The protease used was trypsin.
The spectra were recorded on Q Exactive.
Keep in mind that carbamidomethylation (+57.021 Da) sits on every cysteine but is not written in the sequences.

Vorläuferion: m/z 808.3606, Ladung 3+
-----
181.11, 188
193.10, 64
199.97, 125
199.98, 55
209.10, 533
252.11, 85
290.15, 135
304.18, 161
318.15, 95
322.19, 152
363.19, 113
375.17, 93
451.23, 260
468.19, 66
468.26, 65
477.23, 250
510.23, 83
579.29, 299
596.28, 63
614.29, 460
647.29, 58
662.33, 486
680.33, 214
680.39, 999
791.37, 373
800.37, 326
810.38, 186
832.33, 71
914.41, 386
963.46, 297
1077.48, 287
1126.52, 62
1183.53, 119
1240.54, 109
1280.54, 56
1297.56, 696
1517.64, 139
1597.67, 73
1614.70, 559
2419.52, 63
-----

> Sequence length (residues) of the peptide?
20 residues in total.

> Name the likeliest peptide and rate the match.
- HALEQTEPGYGYYNWHNTDK (prob. 99%)

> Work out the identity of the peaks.
181.11 -> a2; 209.10 -> b2; 252.11 -> internal HN; 290.15 -> b5++; 304.18 -> b3-H2O; 318.15 -> internal PGY; 322.19 -> b3; 363.19 -> y3; 375.17 -> internal PGYG; 451.23 -> b4; 468.19 -> internal HNTD; 477.23 -> y4; 579.29 -> b5; 596.28 -> y5-H2O; 614.29 -> y5; 662.33 -> b6-H2O; 680.33 -> b6; 791.37 -> b7-H2O; 800.37 -> y6; 914.41 -> y7; 963.46 -> b9; 1077.48 -> y8; 1126.52 -> b10; 1183.53 -> b11; 1240.54 -> y9; 1280.54 -> y10-NH3; 1297.56 -> y10; 1517.64 -> y12; 1597.67 -> y13-NH3; 1614.70 -> y13